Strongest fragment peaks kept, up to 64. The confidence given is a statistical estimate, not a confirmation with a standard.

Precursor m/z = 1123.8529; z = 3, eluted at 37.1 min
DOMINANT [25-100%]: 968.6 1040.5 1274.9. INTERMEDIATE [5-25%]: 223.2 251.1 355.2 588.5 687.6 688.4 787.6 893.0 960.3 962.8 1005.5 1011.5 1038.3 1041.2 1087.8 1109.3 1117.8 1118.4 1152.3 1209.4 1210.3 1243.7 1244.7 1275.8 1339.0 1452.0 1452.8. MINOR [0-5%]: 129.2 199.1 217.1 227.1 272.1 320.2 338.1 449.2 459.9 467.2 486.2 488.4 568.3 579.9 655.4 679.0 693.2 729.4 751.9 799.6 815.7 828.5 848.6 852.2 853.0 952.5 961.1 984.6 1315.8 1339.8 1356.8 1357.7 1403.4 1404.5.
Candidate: SYSEPEKMN(deam)EVGVSEEAEPTPCGPPRPAQPR - low, 45% or SYSEPEKMNEVGVSEEAEPTPCGPPRPAQPR picked at isotope +1 - very low, 5%
A deamidated peptide is hard to tell from a heavier isotope of the unmodified one.
Precursor neutral mass: 3368.537 Da
Peaks accounted for for the leading candidate:
mz,ion
223.2,a2
251.1,b2
272.1,y2
320.2,b3-H2O
338.1,b3
449.2,b4-H2O
459.9,y8++
467.2,b4
568.3,y5
588.5,y11++
687.6,y13++
751.9,y14++
787.6,y15++
852.2,y16++
952.5,b8
960.3,y18++
968.6,y27+++
1038.3,y20++ or b19-H2O++
1040.5,y29+++
1087.8,y21++
1117.8,p-H2O+++
1152.3,y22++
1209.4,y23++
1274.9,b24++ or y24++
1339.0,y25++
1452.0,y27++

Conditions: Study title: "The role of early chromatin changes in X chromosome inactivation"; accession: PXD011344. The origin of the sample is Mus musculus. Conditions of this sample: strain: TX1072 female embryonic stem cell line or derived clone; material: embryonic stem cell nuclear extract; extract: anti-FLAG immunoprecipitation, on-bead digest. Protein digestion was performed with trypsin. Spectra were acquired by HCD fragmentation; the instrument was Orbitrap Fusion. Low-resolution MS/MS; allow 0.5 m/z on fragment masses.